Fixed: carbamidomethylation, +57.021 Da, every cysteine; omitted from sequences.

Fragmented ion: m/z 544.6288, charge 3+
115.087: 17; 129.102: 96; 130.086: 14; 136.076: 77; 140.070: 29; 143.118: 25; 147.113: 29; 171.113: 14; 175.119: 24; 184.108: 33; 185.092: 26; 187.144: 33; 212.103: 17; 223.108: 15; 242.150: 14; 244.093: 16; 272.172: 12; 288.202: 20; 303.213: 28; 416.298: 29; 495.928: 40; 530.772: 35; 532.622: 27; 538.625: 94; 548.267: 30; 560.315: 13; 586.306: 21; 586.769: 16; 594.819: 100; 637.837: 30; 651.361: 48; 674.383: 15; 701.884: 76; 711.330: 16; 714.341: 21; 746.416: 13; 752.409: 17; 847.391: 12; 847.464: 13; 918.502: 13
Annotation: y9++ = 594.819, y1-H2O+ = 129.102, precursor-H2O+++ = 538.625, y11++ = 701.884, y10++ = 651.361, y3+ = 416.298, y1+ = 147.113, y2+ = 303.213, y9-NH3++ = 586.306, y12++ = 752.409, b2-H2O+ = 212.103, y5+ = 674.383, y1-NH3+ = 130.086
Matches: {"QTTITRQEEEIRK": "99%"}
Calculated mass: 1630.8638 Da; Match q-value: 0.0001; Measured neutral mass: 1630.865 Da

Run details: The sample was sourced from Sparus aurata. Sample conditions: material: skin mucus; treatment: hypoxia. Digestion protease: trypsin. The instrument used was Q Exactive.